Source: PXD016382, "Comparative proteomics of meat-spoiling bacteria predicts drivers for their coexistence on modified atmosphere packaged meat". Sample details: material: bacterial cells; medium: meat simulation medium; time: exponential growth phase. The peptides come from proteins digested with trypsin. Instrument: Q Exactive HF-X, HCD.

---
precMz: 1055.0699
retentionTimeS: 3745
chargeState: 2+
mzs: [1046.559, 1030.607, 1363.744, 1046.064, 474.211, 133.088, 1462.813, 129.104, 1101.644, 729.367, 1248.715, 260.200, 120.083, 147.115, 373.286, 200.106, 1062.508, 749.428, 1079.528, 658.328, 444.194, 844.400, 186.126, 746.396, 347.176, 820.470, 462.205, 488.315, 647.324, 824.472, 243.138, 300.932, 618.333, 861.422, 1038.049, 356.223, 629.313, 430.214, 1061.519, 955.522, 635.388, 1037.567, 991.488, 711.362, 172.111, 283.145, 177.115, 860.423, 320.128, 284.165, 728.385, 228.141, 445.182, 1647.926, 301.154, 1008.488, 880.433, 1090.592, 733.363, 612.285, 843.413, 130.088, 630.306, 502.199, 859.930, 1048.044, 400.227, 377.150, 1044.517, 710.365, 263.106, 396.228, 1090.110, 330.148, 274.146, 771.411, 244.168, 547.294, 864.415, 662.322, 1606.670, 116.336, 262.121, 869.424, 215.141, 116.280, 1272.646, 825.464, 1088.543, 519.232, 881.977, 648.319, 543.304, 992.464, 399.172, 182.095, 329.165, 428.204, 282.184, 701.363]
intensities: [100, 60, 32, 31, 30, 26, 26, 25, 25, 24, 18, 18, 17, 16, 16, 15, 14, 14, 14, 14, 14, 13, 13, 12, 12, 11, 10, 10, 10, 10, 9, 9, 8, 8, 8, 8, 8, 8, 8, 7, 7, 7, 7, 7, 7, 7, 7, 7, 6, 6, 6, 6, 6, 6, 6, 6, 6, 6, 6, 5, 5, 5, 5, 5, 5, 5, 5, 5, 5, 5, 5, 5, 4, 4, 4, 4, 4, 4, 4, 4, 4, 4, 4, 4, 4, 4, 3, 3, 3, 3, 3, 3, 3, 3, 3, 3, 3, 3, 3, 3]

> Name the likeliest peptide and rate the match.
1) QAFDGKVDFAPLANFDLLK: 99%

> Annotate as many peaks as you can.
immonium F at 120.083; y(1)-H2O at 129.104; y(1)-NH3 at 130.088; y(1) at 147.115; a(2) at 172.111; b(2)-H2O at 182.095; int. GK at 186.126; b(2) at 200.106; y(2) at 260.200; int. NF at 262.121; int. FD at 263.106; int. APL at 282.184; int. DGK at 301.154; int. FDG at 320.128; b(3)-H2O at 329.165; b(3)-NH3 at 330.148; b(3) at 347.176; y(3) at 373.286; int. NFD at 377.150; int. PLAN at 396.228; int. DGKV at 400.227; b(4)-H2O at 444.194; b(4)-NH3 at 445.182; b(4) at 462.205; y(4) at 488.315; b(5)-NH3 at 502.199; b(5) at 519.232; int. PLANF at 543.304; b(6)-H2O at 629.313; y(5) at 635.388; b(6) at 647.324; int. PLANFD at 658.328; b(7)-H2O at 728.385; b(7)-NH3 at 729.367; b(7) at 746.396; y(6) at 749.428; y(7) at 820.470; y(15)++ at 824.472; b(8)-H2O at 843.413; b(8)-NH3 at 844.400; b(16)-H2O++ at 859.930; b(16)-NH3++ at 860.423; b(8) at 861.422; y(16)++ at 881.977; y(17)++ at 955.522; b(9) at 1008.488; y(9) at 1030.607; prec-H2O++ at 1046.064; prec-NH3++ at 1046.559; b(10)-H2O at 1061.519; b(10)-NH3 at 1062.508; b(10) at 1079.528; y(10) at 1101.644; y(11) at 1248.715; b(12)-NH3 at 1272.646; y(12) at 1363.744; y(13) at 1462.813; y(15) at 1647.926

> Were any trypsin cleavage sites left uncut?
1 in total, after K6.

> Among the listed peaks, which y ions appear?
y1, y2, y3, y4, y5, y6, y7, y9, y10, y11, y12, y13, y15, y16 and y17.